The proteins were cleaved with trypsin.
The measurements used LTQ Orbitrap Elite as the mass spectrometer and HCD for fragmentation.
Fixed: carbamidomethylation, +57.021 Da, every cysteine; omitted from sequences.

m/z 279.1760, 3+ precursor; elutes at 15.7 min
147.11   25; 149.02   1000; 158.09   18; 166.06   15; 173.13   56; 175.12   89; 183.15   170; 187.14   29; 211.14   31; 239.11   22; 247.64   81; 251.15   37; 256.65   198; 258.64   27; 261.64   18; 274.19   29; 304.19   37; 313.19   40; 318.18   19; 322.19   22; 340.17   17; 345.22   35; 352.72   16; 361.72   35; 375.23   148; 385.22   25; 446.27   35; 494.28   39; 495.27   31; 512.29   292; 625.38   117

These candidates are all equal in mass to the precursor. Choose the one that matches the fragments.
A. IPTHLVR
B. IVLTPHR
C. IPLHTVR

C, that is, IPLHTVR. Matching b and y ions: 6 for A, 2 for B and 9 for C.

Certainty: very high
Matched peaks: y1-NH3 (158.09); y1 (175.12); a2 (183.15); b2 (211.14); internal-HT (239.11); y4-H2O++ (247.64); internal-LH (251.15); y4++ (256.65); y2 (274.19); y5-H2O++ (304.19); y5++ (313.19); y6-H2O++ (352.72); y6++ (361.72); y3 (375.23); y4-H2O (494.28); y4 (512.29); y5 (625.38)